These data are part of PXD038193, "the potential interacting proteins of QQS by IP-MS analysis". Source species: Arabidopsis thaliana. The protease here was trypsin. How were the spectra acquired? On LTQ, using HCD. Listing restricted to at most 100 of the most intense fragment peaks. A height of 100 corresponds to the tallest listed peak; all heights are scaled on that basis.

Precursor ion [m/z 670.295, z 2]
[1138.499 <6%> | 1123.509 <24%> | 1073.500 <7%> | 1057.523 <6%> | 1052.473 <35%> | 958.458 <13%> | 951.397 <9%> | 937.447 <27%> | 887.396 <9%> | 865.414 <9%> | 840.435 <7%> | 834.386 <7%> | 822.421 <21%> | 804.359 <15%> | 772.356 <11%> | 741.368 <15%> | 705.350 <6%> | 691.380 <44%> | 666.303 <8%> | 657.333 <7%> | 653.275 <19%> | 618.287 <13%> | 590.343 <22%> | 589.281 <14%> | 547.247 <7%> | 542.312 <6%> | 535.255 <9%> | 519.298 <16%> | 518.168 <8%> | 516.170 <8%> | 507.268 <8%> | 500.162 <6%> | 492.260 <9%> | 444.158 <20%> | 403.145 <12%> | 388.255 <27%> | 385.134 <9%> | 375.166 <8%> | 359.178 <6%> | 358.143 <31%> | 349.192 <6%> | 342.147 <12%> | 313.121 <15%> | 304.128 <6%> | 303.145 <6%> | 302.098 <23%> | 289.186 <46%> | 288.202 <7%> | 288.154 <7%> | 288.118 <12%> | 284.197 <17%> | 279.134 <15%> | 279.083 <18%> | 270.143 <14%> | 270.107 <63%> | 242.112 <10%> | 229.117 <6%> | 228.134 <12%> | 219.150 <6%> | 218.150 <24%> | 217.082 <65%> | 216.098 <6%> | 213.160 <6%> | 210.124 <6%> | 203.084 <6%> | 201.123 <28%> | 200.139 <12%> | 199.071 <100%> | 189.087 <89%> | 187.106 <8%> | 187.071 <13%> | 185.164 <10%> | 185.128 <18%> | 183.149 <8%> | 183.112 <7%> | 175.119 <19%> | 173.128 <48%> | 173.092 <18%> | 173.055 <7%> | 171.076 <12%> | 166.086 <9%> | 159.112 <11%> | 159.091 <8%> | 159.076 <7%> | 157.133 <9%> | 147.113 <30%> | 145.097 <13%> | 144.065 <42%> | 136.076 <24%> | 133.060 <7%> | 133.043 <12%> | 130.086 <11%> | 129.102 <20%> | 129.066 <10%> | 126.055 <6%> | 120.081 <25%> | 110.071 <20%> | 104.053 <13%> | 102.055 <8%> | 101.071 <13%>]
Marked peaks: 104.053 = immonium M, 129.102 = y1-18, 130.086 = y1-17, 145.097 = internal TA-28, 147.113 = y1, 159.076 = internal AD-28, 173.092 = internal TA, 187.071 = internal AD, 189.087 = a2, 199.071 = b2-18, 200.139 = y2-18, 201.123 = y2-17, 203.084 = internal AM, 217.082 = b2, 218.150 = y2, 270.107 = b3-18, 288.118 = b3, 289.186 = y3, 302.098 = internal ADD, 385.134 = b4-18, 388.255 = y4, 403.145 = b4, 500.162 = b5-18, 518.168 = b5, 519.298 = y5, 691.380 = y7, 822.421 = y8, 937.447 = y9, 1052.473 = y10, 1123.509 = y11
Candidates, best first: {"DTADDMTAMVAAK": "99%"}
Elemental formula: C53H90N14O22S2
Calculated monoisotopic mass: 1338.5796 Da
Bonds covered: 10 of 12
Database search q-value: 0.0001
Measured neutral mass: 1338.575 Da
Order not shown by the fragments: D1-T2, T7-A8